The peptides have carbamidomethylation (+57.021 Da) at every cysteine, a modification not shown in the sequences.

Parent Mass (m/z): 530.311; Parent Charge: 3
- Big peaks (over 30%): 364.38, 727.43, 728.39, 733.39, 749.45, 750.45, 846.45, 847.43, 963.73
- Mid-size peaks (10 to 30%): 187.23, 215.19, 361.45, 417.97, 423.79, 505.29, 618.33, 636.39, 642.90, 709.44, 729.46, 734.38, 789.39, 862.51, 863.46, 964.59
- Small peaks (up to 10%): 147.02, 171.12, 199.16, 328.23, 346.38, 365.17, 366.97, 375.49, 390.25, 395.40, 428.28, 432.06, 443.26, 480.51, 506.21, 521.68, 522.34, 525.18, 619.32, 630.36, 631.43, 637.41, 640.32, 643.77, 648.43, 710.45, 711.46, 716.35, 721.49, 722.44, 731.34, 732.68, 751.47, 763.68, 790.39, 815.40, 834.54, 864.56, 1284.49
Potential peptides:
- SLLHGQLIPTTGPVR (0.90)
Theoretical neutral mass: 1587.9097 Da | Share of listed intensity explained: 38% | Bond coverage: 5 of 14 | Organism: Homo sapiens | Precursor neutral mass: 1587.911 Da | Termini: one end was not made by the enzyme | Order not fixed by the main ion series: S1-Q6, G12-R15
Identified fragments: 364.38 y7++, 375.49 b7++, 428.28 y4, 432.06 b8++, 618.33 b6-H2O, 630.36 y6, 631.43 y6 iso1, 636.39 b6, 709.44 y7-H2O, 727.43 y7, 728.39 y7 iso1, 731.34 b7-H2O, 749.45 b7, 750.45 b7 iso1, 862.51 b8

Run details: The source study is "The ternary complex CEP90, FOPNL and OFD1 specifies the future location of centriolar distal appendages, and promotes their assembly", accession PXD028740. Biological source: Homo sapiens. The sample: strain: HEK293 Flp-In T-REx; material: centrosome-nucleus complexes; extract: streptavidin pull-down (BioID). Digest: trypsin. Acquisition details: instrument Orbitrap Fusion, fragmentation CID. Low-resolution MS/MS; allow 0.5 m/z on fragment masses.